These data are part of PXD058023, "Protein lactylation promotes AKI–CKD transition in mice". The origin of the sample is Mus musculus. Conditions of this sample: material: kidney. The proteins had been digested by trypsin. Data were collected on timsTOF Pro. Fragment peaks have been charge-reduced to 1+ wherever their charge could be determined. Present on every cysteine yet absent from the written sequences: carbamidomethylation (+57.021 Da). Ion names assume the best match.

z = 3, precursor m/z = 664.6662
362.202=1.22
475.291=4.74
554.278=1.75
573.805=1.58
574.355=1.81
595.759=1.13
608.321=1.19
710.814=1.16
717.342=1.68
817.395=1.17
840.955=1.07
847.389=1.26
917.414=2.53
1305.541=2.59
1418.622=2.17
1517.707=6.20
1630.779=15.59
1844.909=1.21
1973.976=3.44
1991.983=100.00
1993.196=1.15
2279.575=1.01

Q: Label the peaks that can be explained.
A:
554.278  y5
717.342  y6 +Y
917.414  y8 +AE
595.759  y11^2 +SDA
1305.541  y12 +D
1418.622  y13 +L
1517.707  y14 +V
1630.779  y15 +I
1844.909  y16 +K[hydroxyisobutyryl]
475.291  b3 +FK[hydroxyisobutyryl]I
574.355  b4 +V
573.805  b10^2
1991.983  parent

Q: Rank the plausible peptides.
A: FK[hydroxyisobutyryl]IVLDSDAAEYGGHQR
Confidence: probable